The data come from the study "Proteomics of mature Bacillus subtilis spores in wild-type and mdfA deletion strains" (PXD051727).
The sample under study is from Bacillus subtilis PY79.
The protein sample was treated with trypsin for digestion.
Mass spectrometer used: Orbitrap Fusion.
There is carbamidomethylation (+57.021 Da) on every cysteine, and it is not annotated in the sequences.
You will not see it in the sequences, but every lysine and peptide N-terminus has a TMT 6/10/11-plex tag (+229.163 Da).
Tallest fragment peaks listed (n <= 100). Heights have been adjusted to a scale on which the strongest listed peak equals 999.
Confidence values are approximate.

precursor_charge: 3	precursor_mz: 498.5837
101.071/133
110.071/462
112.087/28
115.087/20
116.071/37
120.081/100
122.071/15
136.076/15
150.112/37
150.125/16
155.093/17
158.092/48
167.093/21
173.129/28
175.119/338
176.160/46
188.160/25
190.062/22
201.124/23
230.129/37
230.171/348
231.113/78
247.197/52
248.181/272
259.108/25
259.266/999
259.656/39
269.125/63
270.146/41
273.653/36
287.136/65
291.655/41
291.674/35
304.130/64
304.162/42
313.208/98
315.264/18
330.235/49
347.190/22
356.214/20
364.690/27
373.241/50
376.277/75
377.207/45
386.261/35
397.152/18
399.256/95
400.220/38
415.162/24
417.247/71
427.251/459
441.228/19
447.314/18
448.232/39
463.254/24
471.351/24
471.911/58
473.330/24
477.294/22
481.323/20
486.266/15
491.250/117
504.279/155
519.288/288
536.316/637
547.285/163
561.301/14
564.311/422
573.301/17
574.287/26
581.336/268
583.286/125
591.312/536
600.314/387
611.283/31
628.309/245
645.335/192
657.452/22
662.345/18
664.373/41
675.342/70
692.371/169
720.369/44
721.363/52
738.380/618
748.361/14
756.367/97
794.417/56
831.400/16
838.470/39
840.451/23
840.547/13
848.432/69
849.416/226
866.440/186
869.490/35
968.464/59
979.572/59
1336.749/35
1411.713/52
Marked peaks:
* 738.380 = y(6)
* 591.312 = y(5)
* 110.071 = Imm-H
* 427.251 = b(2)-CH4SO
* 564.311 = b(3)-CH4SO
* 600.314 = a(3)
* 230.171 = intact tag
* 175.119 = y(1)
* 628.309 = b(3)
* 849.416 = y(7)-NH3
* 866.440 = y(7)
* 692.371 = b(4)-CH4SO
* 504.279 = y(4)
* 101.071 = Imm-Q
* 491.250 = b(2)
* 120.081 = Imm-F
* 756.367 = b(4)
* 417.247 = y(3)
* 848.432 = y(7)-H2O
* 287.136 = y(2)-NH3
* 158.092 = y(1)-NH3
* 377.207 = b(1)
* 720.369 = y(6)-H2O
* 304.162 = y(2)
* 400.220 = y(3)-NH3
* 611.283 = b(3)-NH3
* 112.087 = Imm-R-NH3
* 574.287 = y(5)-NH3
* 463.254 = a(2)
* 573.301 = y(5)-H2O
* 486.266 = y(4)-H2O
Best match: M[+15.9949]NHQFSSLER
Certainty: 99%
Monoisotopic mass: 1492.7296 Da
Mass error: -0.2 ppm
Species: Bacillus subtilis
Observed mass: 1492.729 Da